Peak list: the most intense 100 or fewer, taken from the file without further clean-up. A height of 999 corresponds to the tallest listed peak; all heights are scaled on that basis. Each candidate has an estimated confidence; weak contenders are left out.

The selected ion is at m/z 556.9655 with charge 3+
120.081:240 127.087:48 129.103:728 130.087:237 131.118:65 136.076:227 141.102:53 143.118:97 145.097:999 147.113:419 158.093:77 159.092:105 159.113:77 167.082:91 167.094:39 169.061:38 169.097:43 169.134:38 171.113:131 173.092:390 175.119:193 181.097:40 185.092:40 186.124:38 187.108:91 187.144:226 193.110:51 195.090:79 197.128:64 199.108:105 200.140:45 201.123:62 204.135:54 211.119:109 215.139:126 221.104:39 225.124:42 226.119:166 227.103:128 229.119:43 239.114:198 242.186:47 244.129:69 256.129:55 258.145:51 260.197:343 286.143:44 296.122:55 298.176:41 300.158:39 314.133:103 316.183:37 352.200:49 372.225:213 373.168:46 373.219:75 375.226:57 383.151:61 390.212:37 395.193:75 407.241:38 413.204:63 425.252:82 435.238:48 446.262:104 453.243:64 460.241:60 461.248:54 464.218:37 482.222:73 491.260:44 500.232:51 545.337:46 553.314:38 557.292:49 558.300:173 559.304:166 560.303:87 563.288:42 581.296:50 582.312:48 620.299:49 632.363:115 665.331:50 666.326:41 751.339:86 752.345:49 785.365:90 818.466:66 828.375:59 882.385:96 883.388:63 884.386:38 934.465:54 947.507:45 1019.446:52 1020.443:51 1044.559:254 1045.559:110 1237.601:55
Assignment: TATITHPESVSVADLK
Confidence: 0.99
Close rivals: none found
Modified residues: none; Chemical formula: C72H121N19O26; Theoretical neutral mass: 1667.8730 Da; Bonds covered: 9 of 15; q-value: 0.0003; From protein: P-type Cu(2+) transporter (TDE_0008, Q73RS7); Order not shown by the fragments: T1-A2, T3-H6, S9-V10, S11-V12
Fragment ions: y1-H2O at 129.103, y1-NH3 at 130.087, a2 at 145.097, y1 at 147.113, b2 at 173.092, y2-H2O at 242.186, b3-H2O at 256.129, internal-SVA at 258.145, y2 at 260.197, internal-VAD at 286.143, internal-PES-H2O at 296.122, internal-ADL at 300.158, internal-PES at 314.133, internal-ITH at 352.200, y3 at 375.226, internal-PESV at 413.204, y4 at 446.262, internal-TITH at 453.243, internal-PESVS at 500.232, y11-H2O++ at 582.312, y6 at 632.363, y8 at 818.466, y9 at 947.507, y10 at 1044.559, y10 M+1 at 1045.559
Probable co-eluting peptide: NMHVTVPTNIPQASR (3+, m/z 555.62): y1 at 175.119, b3 at 383.151, y4 at 461.248, b4 at 482.222, y5 at 558.300

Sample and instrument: Derived from Treponema denticola ATCC 35405. Recorded for this sample: strain: ATCC 35405. The peptides come from proteins digested with trypsin. Fragment spectra were generated by HCD and measured on Q Exactive.